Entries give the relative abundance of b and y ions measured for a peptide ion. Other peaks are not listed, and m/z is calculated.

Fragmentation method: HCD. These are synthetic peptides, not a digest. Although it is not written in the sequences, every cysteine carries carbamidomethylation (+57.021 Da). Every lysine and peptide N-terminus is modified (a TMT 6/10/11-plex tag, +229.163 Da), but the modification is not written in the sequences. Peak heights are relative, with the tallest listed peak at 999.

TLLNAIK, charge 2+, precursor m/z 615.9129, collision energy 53
331.218 999 b1
376.276 320 y1
444.302 430 b2
489.360 80 y2
557.386 170 b3
560.397 50 y3
671.429 200 b4
674.440 30 y4
742.466 30 b5

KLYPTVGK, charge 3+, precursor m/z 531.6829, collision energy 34
294.218 90 b1²⁺
350.760 280 b2²⁺
365.737 90 y5²⁺
376.276 30 y1
432.291 969 b3²⁺
433.297 260 y2
447.268 10 y6²⁺
480.818 30 b4²⁺
531.342 999 b5²⁺
580.876 70 b6²⁺
587.428 30 b1
609.387 10 b7²⁺
633.413 80 y4
700.512 30 b2
730.466 380 y5
863.576 40 b3
893.529 30 y6
1006.613 10 y7

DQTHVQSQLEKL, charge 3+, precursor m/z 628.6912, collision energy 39
132.102 20 y1
345.197 270 b1
356.185 999 b4²⁺
405.719 220 b5²⁺
469.748 220 b6²⁺
473.256 280 b2
489.360 380 y2
513.264 100 b7²⁺
574.303 889 b3
577.294 60 b8²⁺
618.402 400 y3
711.362 519 b4
731.486 270 y4
770.438 10 y11²⁺
810.431 120 b5
859.545 80 y5
938.489 30 b6
946.577 220 y6
1074.636 100 y7
1173.704 30 y8

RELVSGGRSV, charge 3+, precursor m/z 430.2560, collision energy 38
118.086 70 y1
193.639 190 b1²⁺
205.118 110 y2
258.161 290 b2²⁺
281.651 20 y6²⁺
314.703 150 b3²⁺
364.237 80 b4²⁺
386.271 20 b1
407.753 70 b5²⁺
418.241 60 y4
436.264 130 b6²⁺
464.774 240 b7²⁺
475.262 330 y5
515.314 20 b2
562.294 999 y6
628.398 40 b3
661.363 170 y7
727.466 10 b4
774.447 80 y8
903.489 40 y9
928.541 20 b7

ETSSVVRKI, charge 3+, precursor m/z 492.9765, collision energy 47
132.102 30 y1
323.234 60 y3²⁺
359.213 430 b1
422.303 70 y5²⁺
460.260 320 b2
489.360 599 y2
494.785 80 b7²⁺
509.335 50 y7²⁺
547.292 569 b3
559.858 110 y8²⁺
634.325 999 b4
733.393 320 b5
832.461 160 b6
988.562 70 b7

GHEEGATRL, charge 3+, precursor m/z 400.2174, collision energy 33
132.102 30 y1
212.629 509 b2²⁺
277.150 280 b3²⁺
287.192 210 b1
288.203 30 y2
341.672 190 b4²⁺
370.182 110 b5²⁺
388.201 30 y7²⁺
389.251 120 y3
424.251 999 b2
460.288 110 y4
517.309 629 y5
534.275 40 b8²⁺
553.293 100 b3
646.352 310 y6
775.394 100 y7

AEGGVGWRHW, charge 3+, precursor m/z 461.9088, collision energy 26
205.097 120 y1
301.207 20 b1
342.156 40 y2
342.672 40 y4²⁺
371.183 250 y5²⁺
420.717 50 y6²⁺
430.250 60 b2
449.228 20 y7²⁺
477.738 30 y8²⁺
487.271 110 b3
498.257 100 y3
521.785 360 b8²⁺
542.260 10 y9²⁺
544.293 999 b4
590.315 619 b9²⁺
643.361 170 b5
684.336 140 y4
700.383 90 b6
741.358 629 y5
840.426 20 y6
886.462 20 b7
1042.563 10 b8

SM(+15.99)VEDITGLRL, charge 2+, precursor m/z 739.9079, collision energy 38
132.102 10 y1
288.203 120 y2
317.202 300 b1
401.287 30 y3
458.309 140 y4
464.238 80 b2
559.356 330 y5
563.306 50 b3
672.440 999 y6
674.361 120 b10²⁺
692.349 70 b4
787.467 150 y7
807.376 280 b5
916.510 110 y8
920.460 50 b6
1015.578 150 y9
1021.507 40 b7
1078.529 70 b8

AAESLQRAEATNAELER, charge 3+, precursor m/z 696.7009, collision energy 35
175.119 711 y1
301.207 135 b1
304.162 51 y2
372.244 85 b2
417.246 305 y3
493.285 220 b7²⁺
501.287 271 b3
528.804 51 b8²⁺
546.288 51 y4
588.319 356 b4
593.325 220 b9²⁺
617.325 85 y5
628.843 102 b10²⁺
630.321 34 y11²⁺
679.367 119 b11²⁺
694.350 34 y12²⁺
701.403 288 b5
731.368 135 y6
736.389 390 b12²⁺
750.892 34 y13²⁺
771.907 305 b13²⁺
794.408 288 y14²⁺
829.462 135 b6
832.416 220 y7
836.429 999 b14²⁺
858.929 68 y15²⁺
892.971 220 b15²⁺
894.448 237 y16²⁺
903.453 356 y8
957.492 491 b16²⁺
1032.496 220 y9
1103.533 390 y10
1185.642 17 b9

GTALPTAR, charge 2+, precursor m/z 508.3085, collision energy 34
175.119 709 y1
246.156 40 y2
287.192 70 b1
388.239 70 b2
444.257 110 y4
459.276 290 b3
557.341 70 y5
572.361 999 b4
628.378 80 y6
729.425 70 y7
770.461 210 b6
841.498 200 b7

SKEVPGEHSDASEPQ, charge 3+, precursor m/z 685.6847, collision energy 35
147.076 250 y1
244.129 999 y2
402.255 70 b3²⁺
451.789 110 b4²⁺
528.826 40 b6²⁺
593.348 280 b7²⁺
661.877 180 b8²⁺
674.460 10 b2
705.393 80 b9²⁺
762.907 440 b10²⁺
798.425 190 b11²⁺
803.503 90 b3
841.941 120 b12²⁺
902.571 150 b4
906.462 150 b13²⁺
1056.645 10 b6
1185.688 80 b7

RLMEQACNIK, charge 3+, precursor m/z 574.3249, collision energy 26
376.276 999 y1
380.223 330 b4²⁺
382.220 110 y4²⁺
444.252 310 b5²⁺
479.771 340 b6²⁺
489.360 390 y2
546.289 150 y7²⁺
559.786 430 b7²⁺
603.403 470 y3
616.807 509 b8²⁺
673.350 340 b9²⁺
759.438 60 b4
763.433 300 y4
834.471 140 y5
887.497 70 b5
958.534 120 b6
962.529 160 y6

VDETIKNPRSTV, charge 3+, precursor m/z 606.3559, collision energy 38
118.086 32 y1
219.134 97 y2
329.239 193 b1
444.266 548 b2
515.814 64 y7²⁺
559.320 290 y5
572.356 161 y8²⁺
572.853 677 b6²⁺
622.880 322 y9²⁺
629.874 999 b7²⁺
673.363 129 y6
674.356 258 b4
678.400 161 b8²⁺
687.401 677 y10²⁺
744.915 387 y11²⁺
787.440 64 b5
1030.621 32 y7

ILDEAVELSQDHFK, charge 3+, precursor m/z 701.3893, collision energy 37
330.705 420 y3²⁺
343.254 190 b1
376.276 639 y1
388.219 130 y4²⁺
452.248 50 y5²⁺
456.338 110 b2
495.764 250 y6²⁺
523.344 959 y2
552.306 170 y7²⁺
571.365 350 b3
616.827 70 y8²⁺
660.403 559 y3
666.361 30 y9²⁺
700.408 440 b4
766.401 40 y11²⁺
771.445 999 b5
775.430 320 y4
790.412 80 b12²⁺
823.915 30 y12²⁺
863.946 30 b13²⁺
870.513 529 b6
880.457 50 y13²⁺
903.489 120 y5
990.521 310 y6
999.556 719 b7
1103.605 100 y7
1112.640 140 b8
1199.672 60 b9
1232.647 80 y8
1327.731 10 b10
1331.716 20 y9
1442.758 120 b11